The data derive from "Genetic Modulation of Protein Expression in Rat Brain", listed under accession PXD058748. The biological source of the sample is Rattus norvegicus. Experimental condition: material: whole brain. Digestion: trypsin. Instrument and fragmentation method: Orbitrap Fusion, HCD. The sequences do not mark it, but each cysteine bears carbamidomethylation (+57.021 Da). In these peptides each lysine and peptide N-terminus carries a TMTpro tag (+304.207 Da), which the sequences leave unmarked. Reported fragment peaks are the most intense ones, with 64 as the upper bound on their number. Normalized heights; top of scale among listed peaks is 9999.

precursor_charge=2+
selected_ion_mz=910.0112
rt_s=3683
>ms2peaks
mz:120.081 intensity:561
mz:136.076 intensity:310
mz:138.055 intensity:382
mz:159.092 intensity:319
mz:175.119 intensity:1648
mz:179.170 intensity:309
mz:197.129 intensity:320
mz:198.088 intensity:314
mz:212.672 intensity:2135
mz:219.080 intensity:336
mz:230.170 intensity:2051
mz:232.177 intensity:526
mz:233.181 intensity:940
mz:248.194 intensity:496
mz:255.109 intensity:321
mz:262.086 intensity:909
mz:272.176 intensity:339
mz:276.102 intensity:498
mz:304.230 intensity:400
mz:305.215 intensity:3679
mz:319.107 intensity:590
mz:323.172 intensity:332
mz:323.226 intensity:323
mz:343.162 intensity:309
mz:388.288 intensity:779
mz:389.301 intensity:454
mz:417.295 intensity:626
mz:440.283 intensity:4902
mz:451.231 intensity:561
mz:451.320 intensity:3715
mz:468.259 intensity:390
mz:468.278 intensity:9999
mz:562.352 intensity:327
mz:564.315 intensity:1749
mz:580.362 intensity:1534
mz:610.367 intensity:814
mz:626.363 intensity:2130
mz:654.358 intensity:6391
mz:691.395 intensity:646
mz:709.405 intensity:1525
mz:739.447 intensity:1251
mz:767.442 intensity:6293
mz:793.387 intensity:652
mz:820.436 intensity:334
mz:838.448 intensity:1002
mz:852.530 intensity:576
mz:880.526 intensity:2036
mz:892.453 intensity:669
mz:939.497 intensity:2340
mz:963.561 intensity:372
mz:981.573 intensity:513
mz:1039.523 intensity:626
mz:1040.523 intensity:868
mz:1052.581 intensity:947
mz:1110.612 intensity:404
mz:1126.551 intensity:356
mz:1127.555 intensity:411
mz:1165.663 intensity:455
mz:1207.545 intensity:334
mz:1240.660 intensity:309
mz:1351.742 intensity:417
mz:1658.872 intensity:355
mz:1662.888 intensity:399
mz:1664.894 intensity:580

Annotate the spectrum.
451.320 = y1 +K; 580.362 = y2 +E; 709.405 = y3 +E; 838.448 = y4 +E; 939.497 = y5 +T; 1052.581 = y6 +I; 1165.663 = y7 +L; 1351.742 = y8 +W; 468.278 = b1 +Y; 654.358 = b2 +W; 767.442 = b3 +L; 880.526 = b4 +I; 981.573 = b5 +T; 1110.612 = b6 +E; 562.352 = y2-18; 691.395 = y3-18; 820.436 = y4-18; 963.561 = b5-18; 440.283 = a1; 626.363 = a2; 739.447 = a3; 852.530 = a4; 136.076 = immonium Y; 159.092 = immonium W; 305.215 = intact tag

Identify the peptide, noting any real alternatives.
YWLITEEEK 0.99

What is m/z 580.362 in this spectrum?
At m/z 580.362 the ion is y2, which denotes the last 2 residues (EK), charge 1+.

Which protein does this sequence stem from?
F-box only protein 3 (Fbxo3, D4ABP9), residues 60 to 68.

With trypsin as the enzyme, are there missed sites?
Count: 0.

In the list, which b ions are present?
b1, b2, b3, b4, b5 and b6.